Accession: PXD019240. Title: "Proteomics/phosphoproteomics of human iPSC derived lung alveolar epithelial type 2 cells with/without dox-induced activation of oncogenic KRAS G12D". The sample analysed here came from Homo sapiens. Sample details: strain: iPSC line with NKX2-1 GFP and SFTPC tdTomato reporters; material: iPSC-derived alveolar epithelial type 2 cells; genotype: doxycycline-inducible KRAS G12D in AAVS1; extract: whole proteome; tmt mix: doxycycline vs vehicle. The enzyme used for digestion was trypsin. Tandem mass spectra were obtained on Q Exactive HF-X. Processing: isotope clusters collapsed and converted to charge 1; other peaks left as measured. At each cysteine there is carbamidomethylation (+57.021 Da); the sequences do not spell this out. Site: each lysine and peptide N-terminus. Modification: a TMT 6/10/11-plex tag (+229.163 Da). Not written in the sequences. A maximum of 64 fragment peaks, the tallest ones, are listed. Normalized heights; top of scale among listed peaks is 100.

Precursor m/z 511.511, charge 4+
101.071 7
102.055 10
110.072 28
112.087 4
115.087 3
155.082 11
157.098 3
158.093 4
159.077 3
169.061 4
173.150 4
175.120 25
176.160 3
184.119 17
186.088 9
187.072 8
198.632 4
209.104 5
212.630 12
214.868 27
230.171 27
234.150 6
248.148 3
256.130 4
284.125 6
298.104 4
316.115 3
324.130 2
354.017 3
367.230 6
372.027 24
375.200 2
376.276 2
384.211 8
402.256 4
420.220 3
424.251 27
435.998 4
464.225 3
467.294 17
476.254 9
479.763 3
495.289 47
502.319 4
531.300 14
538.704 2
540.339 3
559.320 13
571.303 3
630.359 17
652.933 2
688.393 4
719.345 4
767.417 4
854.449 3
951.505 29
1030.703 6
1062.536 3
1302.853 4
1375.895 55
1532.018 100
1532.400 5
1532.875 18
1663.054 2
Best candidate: HGAPGEEGQPSHAALAER - secure
Modified residues: only the fixed ones | Chemical formula: C83[13C]4H136N27[15N]O29 | Theoretical neutral mass: 2042.0133 Da | Share of listed intensity explained: 48% | Cleavages seen: 10 of 17 | Taxon: Homo sapiens | Neutral mass: 2042.015 Da
Matched peaks:
101.071 7 Q immonium
102.055 10 E immonium
110.072 28 H immonium
112.087 4 R-NH3 immonium
115.087 3 ?
155.082 11 ?
157.098 3 ?
158.093 4 y1-NH3+
159.077 3 ?
169.061 4 ?
173.150 4 ?
175.120 25 y1+
176.160 3 ?
184.119 17 b1++
186.088 9 ?
187.072 8 ?
198.632 4 ?
209.104 5 ?
212.630 12 b2++
214.868 27 ?
230.171 27 intact tag
234.150 6 ?
248.148 3 b3++
256.130 4 ?
284.125 6 internal PGE
298.104 4 internal GEE-H2O
316.115 3 internal GEE
324.130 2 ?
354.017 3 ?
367.230 6 b1+
372.027 24 ?
375.200 2 y3+
376.276 2 ?
384.211 8 y7++
402.256 4 ?
420.220 3 ?
424.251 27 b2+
435.998 4 ?
464.225 3 internal PSHAA
467.294 17 a3+
476.254 9 y9++
479.763 3 ?
495.289 47 b3+
502.319 4 ?
531.300 14 ?
538.704 2 ?
540.339 3 ?
559.320 13 y5+
571.303 3 ?
630.359 17 y6+
652.933 2 ?
688.393 4 ?
719.345 4 ?
767.417 4 y7+
854.449 3 y8+
951.505 29 y9+
1030.703 6 ?
1062.536 3 y10-NH3+
1302.853 4 ?
1375.895 55 ?
1532.018 100 ?
1532.400 5 ?
1532.875 18 ?
1663.054 2 ?